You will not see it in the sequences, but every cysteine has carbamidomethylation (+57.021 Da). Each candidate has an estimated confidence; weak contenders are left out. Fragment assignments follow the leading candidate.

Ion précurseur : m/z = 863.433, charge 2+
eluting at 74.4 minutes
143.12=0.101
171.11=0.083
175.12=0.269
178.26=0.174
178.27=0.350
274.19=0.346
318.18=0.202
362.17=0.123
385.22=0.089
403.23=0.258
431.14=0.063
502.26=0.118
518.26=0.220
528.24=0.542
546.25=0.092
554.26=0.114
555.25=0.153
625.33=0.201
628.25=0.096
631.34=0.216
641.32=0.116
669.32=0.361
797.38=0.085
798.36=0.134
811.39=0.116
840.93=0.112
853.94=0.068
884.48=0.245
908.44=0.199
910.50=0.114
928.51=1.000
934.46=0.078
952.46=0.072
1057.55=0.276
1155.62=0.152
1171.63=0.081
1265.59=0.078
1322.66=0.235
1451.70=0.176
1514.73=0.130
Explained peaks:
ion	m/z
y1	175.12
y2	274.19
y3	403.23
y4	518.26
y5	631.34
y8	928.51
y9	1057.55
b2	171.11
b3	318.18
b6	669.32
b7	798.36
y3-H2O	385.22
y8-H2O	910.50
a2	143.12
a6	641.32
Peptide: AVFVDLEPTVIDEVR with an aluminium ion in place of three protons (+23.958 Da) (unlocalised)
How sure: high, 90%
Observed mass: 1724.851 Da

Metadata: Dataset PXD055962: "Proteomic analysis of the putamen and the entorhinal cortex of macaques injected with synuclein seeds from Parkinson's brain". Recorded for this sample: organism: Papio (baboon). Digest: trypsin. Spectra were recorded on Orbitrap Fusion Lumos using HCD fragmentation.